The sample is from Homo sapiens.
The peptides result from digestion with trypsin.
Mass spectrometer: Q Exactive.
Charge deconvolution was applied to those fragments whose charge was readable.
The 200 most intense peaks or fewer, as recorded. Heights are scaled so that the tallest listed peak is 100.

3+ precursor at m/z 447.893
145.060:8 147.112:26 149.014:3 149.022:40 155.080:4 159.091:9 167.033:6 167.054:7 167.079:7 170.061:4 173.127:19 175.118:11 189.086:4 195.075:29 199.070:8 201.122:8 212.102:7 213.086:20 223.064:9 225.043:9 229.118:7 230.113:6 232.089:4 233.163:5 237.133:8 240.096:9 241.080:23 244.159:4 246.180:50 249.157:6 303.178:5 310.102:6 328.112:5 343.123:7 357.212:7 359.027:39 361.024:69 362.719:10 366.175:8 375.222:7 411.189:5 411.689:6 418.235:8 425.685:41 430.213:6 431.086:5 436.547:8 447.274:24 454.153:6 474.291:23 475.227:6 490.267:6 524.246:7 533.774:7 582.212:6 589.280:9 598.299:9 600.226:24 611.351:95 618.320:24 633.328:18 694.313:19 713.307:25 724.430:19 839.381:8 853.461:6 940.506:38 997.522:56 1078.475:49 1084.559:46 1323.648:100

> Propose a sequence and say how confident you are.
QESGSEIHVEVK
Confidence: 0.99
Could also be: none in contention

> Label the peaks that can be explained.
- 611.351: y_5
- 997.522: y_9
- 246.180: y_2
- 1078.475: b_10-H2O
- 1084.559: y_10
- 425.685: b_8-H2O++
- 940.506: y_8
- 147.112: y_1
- 713.307: b_7-H2O
- 600.226: b_6-H2O
- 474.291: y_4
- 241.080: b_2-NH3
- 724.430: y_6
- 362.719: y_6++
- 598.299: y_11-H2O++
- 589.280: b_11-H2O++
- 240.096: b_2-H2O
- 237.133: int. HV
- 145.060: int. SG
- 366.175: int. HVE
- 201.122: int. VE-CO
- 418.235: y_7-H2O++
- 357.212: y_3-H2O
- 533.774: y_10-H2O++
- 375.222: y_3
- 229.118: int. VE
- 490.267: y_9-H2O++
- 230.113: a_2
- 328.112: b_3-NH3

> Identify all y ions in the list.
y1, y2, y3, y4, y5, y6, y8, y9 and y10.

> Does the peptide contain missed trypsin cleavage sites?
Zero missed sites.